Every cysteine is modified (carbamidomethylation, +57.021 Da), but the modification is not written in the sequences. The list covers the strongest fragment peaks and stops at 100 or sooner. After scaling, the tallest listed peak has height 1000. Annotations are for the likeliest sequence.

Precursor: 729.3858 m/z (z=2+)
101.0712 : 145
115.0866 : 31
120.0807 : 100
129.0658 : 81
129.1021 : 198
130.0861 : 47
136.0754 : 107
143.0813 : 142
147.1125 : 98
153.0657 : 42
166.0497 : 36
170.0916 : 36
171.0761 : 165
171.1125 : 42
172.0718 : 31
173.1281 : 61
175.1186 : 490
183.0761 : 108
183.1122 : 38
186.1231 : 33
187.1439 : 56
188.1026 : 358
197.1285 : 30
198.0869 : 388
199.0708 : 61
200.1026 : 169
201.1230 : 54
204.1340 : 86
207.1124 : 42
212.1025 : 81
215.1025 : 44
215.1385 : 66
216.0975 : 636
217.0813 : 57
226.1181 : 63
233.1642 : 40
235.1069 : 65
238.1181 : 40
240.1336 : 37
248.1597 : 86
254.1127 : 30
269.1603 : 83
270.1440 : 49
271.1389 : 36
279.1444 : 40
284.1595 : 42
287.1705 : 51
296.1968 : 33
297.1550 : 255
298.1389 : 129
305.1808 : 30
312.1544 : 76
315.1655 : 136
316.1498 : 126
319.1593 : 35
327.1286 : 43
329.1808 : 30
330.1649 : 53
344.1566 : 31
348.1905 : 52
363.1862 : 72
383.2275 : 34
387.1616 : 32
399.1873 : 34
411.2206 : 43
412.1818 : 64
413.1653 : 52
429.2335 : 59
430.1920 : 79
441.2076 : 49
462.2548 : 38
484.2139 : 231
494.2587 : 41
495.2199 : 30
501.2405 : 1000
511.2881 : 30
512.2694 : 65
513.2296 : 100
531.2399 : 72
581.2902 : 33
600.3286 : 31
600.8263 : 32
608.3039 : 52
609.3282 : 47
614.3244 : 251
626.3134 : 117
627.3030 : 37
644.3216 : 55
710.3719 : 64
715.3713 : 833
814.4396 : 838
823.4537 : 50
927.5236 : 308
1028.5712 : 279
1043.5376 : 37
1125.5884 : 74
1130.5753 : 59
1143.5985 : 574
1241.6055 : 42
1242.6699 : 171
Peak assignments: 175.12 is y1, 501.24 is y4, 614.32 is y5, 715.37 is y6, 814.44 is y7, 927.52 is y8, 1028.57 is y9, 1143.60 is y10, 1242.67 is y11, 216.10 is b2, 315.17 is b3, 430.19 is b4, 531.24 is b5, 644.32 is b6, 387.16 is y3-NH3, 484.21 is y4-NH3, 1125.59 is y10-H2O, 198.09 is b2-H2O, 199.07 is b2-NH3, 297.16 is b3-H2O, 298.14 is b3-NH3, 412.18 is b4-H2O, 413.17 is b4-NH3, 513.23 is b5-H2O, 626.31 is b6-H2O, 627.30 is b6-NH3, 188.10 is a2, 287.17 is a3, 173.13 is TV-CO internal, 183.11 is TV-H2O internal, 187.14 is TL-CO internal, 197.13 is TL-H2O internal, 201.12 is TV internal, 212.10 is PN internal, 215.10 is VD internal, 215.14 is TL internal, 217.08 is DT internal, 312.15 is DTL-H2O internal, 316.15 is TVD internal, 327.13 is PND internal, 330.16 is DTL internal, 429.23 is VDTL internal
Peptide call: NTVDTLVTIPNDR
Confidence: secure, 99%
Modified residues: none; Monoisotopic mass: 1456.7522 Da; Mass error: +3.3 ppm; Share of listed intensity explained: 71%; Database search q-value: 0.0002; Protein: Cell division protein FtsZ (ftsZ, A3DCK4); Location: 168-180; Observed mass: 1456.757 Da; Stretches of unproven order: N1-T2, P10-D12

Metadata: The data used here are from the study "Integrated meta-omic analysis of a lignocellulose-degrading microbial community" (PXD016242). Sample conditions: organism: SEM1b microbial consortium (Ruminiclostridium thermocellum, Coprothermobacter proteolyticus, Methanothermobacter thermautotrophicus and others); material: cells from culture; medium: spruce cellulose medium; time: 18 h. The digesting enzyme was trypsin. Note that the data were acquired on Q Exactive with HCD fragmentation.